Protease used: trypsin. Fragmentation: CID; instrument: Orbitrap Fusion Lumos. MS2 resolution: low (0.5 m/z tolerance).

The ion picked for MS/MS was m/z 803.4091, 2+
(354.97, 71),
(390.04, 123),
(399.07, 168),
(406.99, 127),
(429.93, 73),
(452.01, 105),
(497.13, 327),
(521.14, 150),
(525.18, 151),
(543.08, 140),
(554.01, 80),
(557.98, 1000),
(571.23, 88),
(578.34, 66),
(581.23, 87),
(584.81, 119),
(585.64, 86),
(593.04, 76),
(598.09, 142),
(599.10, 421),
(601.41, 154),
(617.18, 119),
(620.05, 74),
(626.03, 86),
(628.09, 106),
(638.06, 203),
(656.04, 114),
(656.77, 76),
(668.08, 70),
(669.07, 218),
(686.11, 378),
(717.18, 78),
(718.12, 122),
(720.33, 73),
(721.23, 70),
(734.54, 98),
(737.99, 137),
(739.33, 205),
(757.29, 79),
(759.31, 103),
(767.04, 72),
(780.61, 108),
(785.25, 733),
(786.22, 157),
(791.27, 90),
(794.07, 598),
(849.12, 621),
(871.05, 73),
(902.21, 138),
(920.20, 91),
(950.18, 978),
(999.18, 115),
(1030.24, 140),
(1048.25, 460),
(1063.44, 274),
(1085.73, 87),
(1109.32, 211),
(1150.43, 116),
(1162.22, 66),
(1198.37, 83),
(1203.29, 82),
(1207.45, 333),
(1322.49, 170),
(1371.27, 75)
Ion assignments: 390.04 [y4], 557.98 [y6 +PA], 686.11 [y7 +Q], 849.12 [y8 +Y], 950.18 [y9 +T], 1063.44 [y10 +L], 1150.43 [y11 +S], 1207.45 [y12 +G], 1322.49 [y13 +D], 718.12 [y14++ +I], 399.07 [b4], 543.08 [b6 +GS], 656.04 [b7 +L], 757.29 [b8 +T], 920.20 [b9 +Y], 1048.25 [b10 +Q], 668.08 [y7-H2O], 669.07 [y7-NH3], 525.18 [b6-H2O], 638.06 [b7-H2O], 739.33 [b8-H2O], 902.21 [b9-H2O], 1030.24 [b10-H2O], 1198.37 [b12-H2O], 628.09 [a7], 794.07 [p-H2O++]
Candidate: IGIDGSLTYQPAGGEK [very strong, 99%]
Chemical formula: C70H112N18O25
Calculated monoisotopic mass: 1604.8046 Da
Precursor mass error: -0.6 ppm
Explained intensity: 59%
Bond coverage: 10 of 15
Observed mass: 1604.804 Da
Order taken from the database: I1-G2, P11-A12, G13-K16